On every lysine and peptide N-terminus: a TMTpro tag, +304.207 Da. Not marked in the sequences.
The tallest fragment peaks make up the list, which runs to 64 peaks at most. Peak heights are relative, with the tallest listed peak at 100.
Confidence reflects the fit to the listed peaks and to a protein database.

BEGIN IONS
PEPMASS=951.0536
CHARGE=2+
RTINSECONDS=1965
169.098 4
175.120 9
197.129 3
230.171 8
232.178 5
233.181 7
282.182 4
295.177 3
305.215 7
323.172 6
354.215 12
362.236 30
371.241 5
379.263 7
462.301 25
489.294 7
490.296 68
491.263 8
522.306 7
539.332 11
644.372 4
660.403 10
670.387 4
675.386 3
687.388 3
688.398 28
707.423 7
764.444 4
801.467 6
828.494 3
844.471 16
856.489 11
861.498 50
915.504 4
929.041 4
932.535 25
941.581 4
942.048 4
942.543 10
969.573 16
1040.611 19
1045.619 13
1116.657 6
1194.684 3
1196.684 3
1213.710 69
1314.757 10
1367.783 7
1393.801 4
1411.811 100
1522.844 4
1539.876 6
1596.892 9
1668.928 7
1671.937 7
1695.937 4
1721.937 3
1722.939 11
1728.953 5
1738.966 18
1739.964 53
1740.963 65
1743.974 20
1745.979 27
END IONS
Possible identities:
1. GQPTPALAPGPAPAPVR 0.99
Calculated monoisotopic mass: 1900.0855 Da | Mass error: +3.7 ppm | Bond coverage: 13 of 16 | Species: Mus musculus | Order not fixed by the main ion series: P11-A12, P13-A14, P15-V16
Marked peaks:
175.12,y1
371.24,y3
539.33,y5
707.42,y7
764.44,y8
861.50,y9
932.54,y10
1045.62,y11
1116.66,y12
1213.71,y13
1314.76,y14
1411.81,y15
1539.88,y16
362.24,b1
490.30,b2
688.40,b4
856.49,b6
969.57,b7
1040.61,b8
1194.68,b10
354.22,y3-NH3
522.31,y5-NH3
844.47,y9-NH3
915.50,y10-NH3
1196.68,y13-NH3
1393.80,y15-H2O
1522.84,y16-NH3
670.39,b4-H2O
462.30,a2
660.40,a4
828.49,a6
941.58,a7
942.05,precursor-H2O 2+
942.54,precursor-NH3 2+
169.10,internal-PA
197.13,internal-PV
282.18,internal-PAL
323.17,internal-APGP
491.26,internal-PGPAPA
305.22,cleaved tag

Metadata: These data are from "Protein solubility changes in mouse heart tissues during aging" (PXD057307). The sample material stems from Mus musculus. Digested with trypsin. The mass spectrometer used was Q Exactive HF, with HCD as the fragmentation method.